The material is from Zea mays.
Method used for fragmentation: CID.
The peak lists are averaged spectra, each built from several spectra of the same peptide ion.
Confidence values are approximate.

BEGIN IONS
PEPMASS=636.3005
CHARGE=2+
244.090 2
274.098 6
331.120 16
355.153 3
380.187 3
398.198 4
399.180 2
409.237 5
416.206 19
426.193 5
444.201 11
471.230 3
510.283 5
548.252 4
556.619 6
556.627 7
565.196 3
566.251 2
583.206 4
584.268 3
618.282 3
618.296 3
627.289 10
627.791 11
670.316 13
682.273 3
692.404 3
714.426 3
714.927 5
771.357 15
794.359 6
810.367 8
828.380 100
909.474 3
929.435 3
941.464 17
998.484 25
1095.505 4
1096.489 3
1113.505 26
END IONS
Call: SADGLGTC(+57.02)TYVK (very high)
PTMs: carbamidomethylation on C8
Calculated monoisotopic mass: 1270.5864 Da
Bonds covered: 8 of 11
Peak annotations:
* 244.090 = internal ADG
* 274.098 = b3
* 331.120 = b4
* 409.237 = y3
* 416.206 = a5
* 426.193 = b5-H2O
* 444.201 = b5
* 471.230 = y8++
* 510.283 = y4
* 548.252 = y10-H2O++
* 627.289 = p-H2O++
* 627.791 = p-H2O++ 13C
* 670.316 = y5
* 771.357 = y6
* 810.367 = y7-H2O
* 828.380 = y7
* 941.464 = y8
* 998.484 = y9
* 1095.505 = y10-H2O
* 1096.489 = y10-NH3
* 1113.505 = y10